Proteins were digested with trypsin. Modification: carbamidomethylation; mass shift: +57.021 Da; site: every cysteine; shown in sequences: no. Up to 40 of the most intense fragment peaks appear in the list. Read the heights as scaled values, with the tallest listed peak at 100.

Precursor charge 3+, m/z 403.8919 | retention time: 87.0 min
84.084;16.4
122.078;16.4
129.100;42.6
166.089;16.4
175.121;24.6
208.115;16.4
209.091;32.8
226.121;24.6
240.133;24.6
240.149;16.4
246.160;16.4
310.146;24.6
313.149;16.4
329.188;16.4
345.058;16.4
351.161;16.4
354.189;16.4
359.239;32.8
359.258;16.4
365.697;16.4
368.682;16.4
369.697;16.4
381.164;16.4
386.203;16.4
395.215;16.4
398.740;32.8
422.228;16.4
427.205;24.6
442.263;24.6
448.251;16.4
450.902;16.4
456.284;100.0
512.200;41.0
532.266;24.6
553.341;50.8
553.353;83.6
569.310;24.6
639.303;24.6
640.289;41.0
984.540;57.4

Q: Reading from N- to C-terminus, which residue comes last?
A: Arginine [R].

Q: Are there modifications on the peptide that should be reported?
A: Modifications to report: none.

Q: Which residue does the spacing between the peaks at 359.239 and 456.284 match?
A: Observed 97.045, residue mass 97.053, matched to proline (P).

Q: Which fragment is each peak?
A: y4 (456.284), y9 (984.540), y5 (553.341), b5-NH3 (512.200), b6-NH3 (640.289), b2-NH3 (209.091), y3 (359.239), y7++ (398.740), y1 (175.121), b2 (226.121), b3-NH3 (310.146), y8++ (442.263), b6-H2O (639.303), imm K-NH3 (84.084), b2-H2O (208.115), y2 (246.160), b7-H2O++ (368.682)

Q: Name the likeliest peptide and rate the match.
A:
* QPTSDKPPIAR (99%)